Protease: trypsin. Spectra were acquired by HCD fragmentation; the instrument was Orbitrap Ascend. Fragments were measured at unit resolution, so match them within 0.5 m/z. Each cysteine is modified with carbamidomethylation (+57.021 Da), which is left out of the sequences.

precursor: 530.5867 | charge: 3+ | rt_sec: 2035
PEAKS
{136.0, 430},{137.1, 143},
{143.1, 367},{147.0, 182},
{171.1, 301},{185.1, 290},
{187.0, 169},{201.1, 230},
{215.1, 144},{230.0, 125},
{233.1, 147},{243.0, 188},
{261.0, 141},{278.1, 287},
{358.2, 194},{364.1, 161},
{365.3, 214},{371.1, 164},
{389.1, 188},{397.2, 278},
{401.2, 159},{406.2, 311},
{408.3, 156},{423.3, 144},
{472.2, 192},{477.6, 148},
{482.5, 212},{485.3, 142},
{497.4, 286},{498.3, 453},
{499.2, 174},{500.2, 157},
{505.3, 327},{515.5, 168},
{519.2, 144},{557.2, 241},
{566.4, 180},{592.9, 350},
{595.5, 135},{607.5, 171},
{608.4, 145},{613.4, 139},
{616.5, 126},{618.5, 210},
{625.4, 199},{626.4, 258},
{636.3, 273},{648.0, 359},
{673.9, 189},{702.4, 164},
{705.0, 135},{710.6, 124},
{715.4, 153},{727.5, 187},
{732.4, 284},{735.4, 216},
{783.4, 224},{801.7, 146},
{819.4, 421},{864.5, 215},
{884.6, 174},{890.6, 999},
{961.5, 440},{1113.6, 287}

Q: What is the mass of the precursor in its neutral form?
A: 1588.738 Da, found by subtracting 1.00728 from the m/z and multiplying the difference by 3.

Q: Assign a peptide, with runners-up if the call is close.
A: YNQATQTFHQWR(+10) [very strong, 99%]

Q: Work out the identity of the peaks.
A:
* 136.0 = imm(Y)
* 185.1 = y1
* 278.1 = b2
* 371.1 = y2
* 406.2 = b3
* 557.2 = y8^2
* 592.9 = y9^2
* 636.3 = y4
* 648.0 = y10-18^2
* 783.4 = y5
* 884.6 = y6
* 1113.6 = y8

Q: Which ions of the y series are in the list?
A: y1, y2, y4, y5, y6, y8 and y9.

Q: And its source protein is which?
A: Protein enabled homolog (ENAH, Q8N8S7), residues 70 to 81.